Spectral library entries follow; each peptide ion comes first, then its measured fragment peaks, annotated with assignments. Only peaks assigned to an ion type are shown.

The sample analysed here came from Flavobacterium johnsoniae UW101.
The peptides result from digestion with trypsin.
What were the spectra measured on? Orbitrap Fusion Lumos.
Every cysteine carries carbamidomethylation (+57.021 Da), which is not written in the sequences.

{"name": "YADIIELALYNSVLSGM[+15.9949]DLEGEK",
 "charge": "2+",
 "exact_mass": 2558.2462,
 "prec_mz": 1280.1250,
 "ions": {"300.154": [2262, "ADI internal"], "314.169": [2201, "ELA internal"], "333.174": [4628, "y3"], "350.133": [9369, "b3"], "356.216": [3327, "IIE internal"], "413.237": [2210, "ADII internal"], "427.251": [2163, "IELA internal"], "435.222": [3540, "a4"], "462.217": [3459, "y4"], "463.216": [4672, "b4"], "575.301": [4777, "y5"], "687.330": [1843, "b6-18"], "690.326": [3225, "y6"], "705.337": [3994, "b6"], "830.381": [4055, "y8-64"], "889.461": [1838, "b8"], "917.416": [9999, "y9-64"], "981.412": [4426, "y9"], "1030.498": [6108, "y10-64"], "1094.498": [3181, "y10"], "1216.591": [1681, "y12-64"], "1330.641": [2685, "y13-64"], "1394.631": [2397, "y13"], "1493.704": [2976, "y14-64"], "1494.703": [3230, "y14-64+i"]}}
How sure: confident, 99%

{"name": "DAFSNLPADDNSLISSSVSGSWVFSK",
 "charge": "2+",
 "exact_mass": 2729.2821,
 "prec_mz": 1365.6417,
 "ions": {"187.070": [2549, "b2"], "202.081": [1827, "SN internal"], "234.144": [4008, "y2"], "284.123": [2558, "PAD internal"], "331.138": [2146, "GSW internal"], "334.139": [4387, "b3"], "349.150": [3347, "FSN internal"], "381.212": [9999, "y3"], "399.150": [4213, "PADD internal"], "403.161": [2074, "b4-18"], "480.280": [5224, "y4"], "631.271": [3188, "b6-17"], "648.294": [8290, "b6"], "666.357": [3032, "y5"], "753.385": [2138, "y6"], "810.412": [3444, "y7"], "897.442": [6884, "y8"], "996.513": [3195, "y9"], "1065.530": [2837, "y10-18"], "1083.541": [3808, "y10"], "1257.601": [7797, "y12"], "1370.682": [3366, "y13"], "1371.683": [3415, "y13+i"]}}
How sure: confident, 99%